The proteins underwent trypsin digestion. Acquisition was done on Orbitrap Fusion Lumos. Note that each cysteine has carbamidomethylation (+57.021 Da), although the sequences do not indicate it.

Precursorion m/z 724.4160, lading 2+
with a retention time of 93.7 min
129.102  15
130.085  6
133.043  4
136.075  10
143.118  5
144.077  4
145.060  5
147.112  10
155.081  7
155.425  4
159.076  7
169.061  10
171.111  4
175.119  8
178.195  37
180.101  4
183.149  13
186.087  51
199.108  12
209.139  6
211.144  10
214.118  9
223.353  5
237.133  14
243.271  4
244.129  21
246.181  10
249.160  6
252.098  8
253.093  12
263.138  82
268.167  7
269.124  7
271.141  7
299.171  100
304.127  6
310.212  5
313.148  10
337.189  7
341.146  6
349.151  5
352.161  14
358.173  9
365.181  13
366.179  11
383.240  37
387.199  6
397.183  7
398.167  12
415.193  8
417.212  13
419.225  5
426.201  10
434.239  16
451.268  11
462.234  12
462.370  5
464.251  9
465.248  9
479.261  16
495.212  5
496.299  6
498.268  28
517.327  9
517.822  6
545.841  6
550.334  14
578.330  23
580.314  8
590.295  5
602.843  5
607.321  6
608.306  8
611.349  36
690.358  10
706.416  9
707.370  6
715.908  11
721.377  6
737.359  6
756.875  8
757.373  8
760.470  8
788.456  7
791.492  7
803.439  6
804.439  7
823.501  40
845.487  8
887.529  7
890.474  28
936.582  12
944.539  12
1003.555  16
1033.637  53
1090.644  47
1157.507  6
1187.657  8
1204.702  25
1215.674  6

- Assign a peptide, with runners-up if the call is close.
  1. SGVNGPLVILDHVK: 0.99

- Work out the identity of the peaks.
  y9 1033.637; y7 823.501; y3 383.240; y5 611.349; y4 498.268; y11 1204.702; b3 244.129; internal ILDH 479.261; y1-H2O 129.102; internal DHV 352.161; y8 936.582; b5-NH3 398.167; internal LDH 366.179; parent-NH3++ 715.908; y1 147.112; y2 246.181; y6-H2O 706.416; y9++ 517.327; b4 358.173; b7-NH3 608.306; b5 415.193; internal GVN 271.141; b5-H2O 397.183; internal GPL 268.167; internal NGP 269.124; b4-NH3 341.146; b8-NH3 707.370; y1-NH3 130.085; a5 387.199; b7-H2O 607.321; internal PLV 310.212; b6-NH3 495.212; b2 145.060

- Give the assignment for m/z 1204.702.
  Ion: y11. m/z: 1204.702. Corresponds to the last 11 residues (NGPLVILDHVK), charge 1+.